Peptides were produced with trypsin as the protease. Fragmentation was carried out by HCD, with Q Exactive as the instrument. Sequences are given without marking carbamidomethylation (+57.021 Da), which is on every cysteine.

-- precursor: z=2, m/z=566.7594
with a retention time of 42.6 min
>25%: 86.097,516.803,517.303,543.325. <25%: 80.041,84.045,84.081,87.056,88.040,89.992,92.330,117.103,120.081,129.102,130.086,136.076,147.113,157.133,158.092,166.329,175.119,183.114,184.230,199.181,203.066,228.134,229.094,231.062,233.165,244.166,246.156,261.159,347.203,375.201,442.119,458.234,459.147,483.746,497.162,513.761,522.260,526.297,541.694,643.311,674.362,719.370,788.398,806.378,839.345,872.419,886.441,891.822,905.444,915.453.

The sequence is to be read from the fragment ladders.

Given a precursor m/z of 566.7594 and a charge of 2+, the neutral mass equals 1131.504 Da.

From the C-terminus, the y series, with water plus one proton (19.018) as its origin:
y1 175.119: +156.101 = R
y2 246.156: +71.037 = A
y3 347.203: +101.047 = T
y5 543.325: +196.122 = possibly P + V (order not shown)
y6 674.362: +131.037 = M
What remains between the final y ion and the whole peptide (MH+)? 458.15 = residues left unassigned

Beginning at a proton (1.007), read the b ions from the N-terminus:
b2 231.062: +230.055 = perhaps D + D
b4 459.147: +228.085 = possibly M + P, or N + N (order not shown)

What the steps support is {230.055}{228.085}M{196.122}TAR; they leave the rest open.

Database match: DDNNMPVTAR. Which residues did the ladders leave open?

DD accounts for the 230.055 gap (calc. 230.054).
NN accounts for the 228.085 gap (calc. 228.086).
PV accounts for the 196.122 gap (calc. 196.121).
Peptide mass: 1131.498 Da (calculated).

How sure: firm, 99%
Labelled peaks: 87.056 is immonium N, 88.040 is a1, 158.092 is y1-17, 175.119 is y1, 203.066 is a2, 231.062 is b2, 246.156 is y2, 347.203 is y3, 442.119 is b4-17, 459.147 is b4, 526.297 is y5-17, 543.325 is y5, 674.362 is y6